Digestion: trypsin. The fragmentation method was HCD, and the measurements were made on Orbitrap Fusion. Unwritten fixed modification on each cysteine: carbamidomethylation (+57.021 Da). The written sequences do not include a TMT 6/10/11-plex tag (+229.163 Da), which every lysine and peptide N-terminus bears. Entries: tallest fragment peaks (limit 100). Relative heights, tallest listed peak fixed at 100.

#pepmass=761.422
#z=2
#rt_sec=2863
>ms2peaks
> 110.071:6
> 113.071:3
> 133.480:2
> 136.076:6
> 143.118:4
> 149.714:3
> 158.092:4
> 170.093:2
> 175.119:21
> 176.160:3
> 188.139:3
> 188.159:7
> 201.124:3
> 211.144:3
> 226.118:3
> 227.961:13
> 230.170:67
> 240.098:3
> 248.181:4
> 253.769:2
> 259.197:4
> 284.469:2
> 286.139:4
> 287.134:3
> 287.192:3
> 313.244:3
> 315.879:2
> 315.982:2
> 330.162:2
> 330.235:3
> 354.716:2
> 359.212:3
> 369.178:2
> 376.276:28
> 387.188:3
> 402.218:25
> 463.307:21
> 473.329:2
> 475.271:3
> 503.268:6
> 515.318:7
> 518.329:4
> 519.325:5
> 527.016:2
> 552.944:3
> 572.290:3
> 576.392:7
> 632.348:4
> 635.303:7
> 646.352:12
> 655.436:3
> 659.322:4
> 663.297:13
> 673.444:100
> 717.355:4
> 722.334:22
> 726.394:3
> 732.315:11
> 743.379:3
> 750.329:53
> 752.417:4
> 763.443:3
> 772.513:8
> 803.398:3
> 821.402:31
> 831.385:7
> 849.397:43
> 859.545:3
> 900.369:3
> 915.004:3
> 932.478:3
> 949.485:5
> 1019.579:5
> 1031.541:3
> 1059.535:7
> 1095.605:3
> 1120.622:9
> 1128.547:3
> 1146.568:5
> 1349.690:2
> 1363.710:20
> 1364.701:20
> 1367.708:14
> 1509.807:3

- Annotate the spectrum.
  201.124: LS internal; 211.144: PL internal; 230.170: tag ion; 259.197: a1; 287.192: b1; 376.276: y1; 402.218: b2; 463.307: y2; 475.271: a3; 503.268: b3; 576.392: y3; 635.303: a4; 655.436: y4-H2O; 663.297: b4; 673.444: y4; 722.334: a5; 732.315: b5-H2O; 750.329: b5; 752.417: prec-H2O 2+; 772.513: y5; 821.402: a6; 831.385: b6-H2O; 849.397: b6; 859.545: y6; 1019.579: y7; 1031.541: a8; 1059.535: b8; 1120.622: y8; 1128.547: b9-H2O; 1146.568: b9

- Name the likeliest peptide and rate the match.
  GDTCSVPLSK [99%]

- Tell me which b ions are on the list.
  b1, b2, b3, b4, b5, b6, b8 and b9.

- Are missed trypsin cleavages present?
  Missed cleavages: none.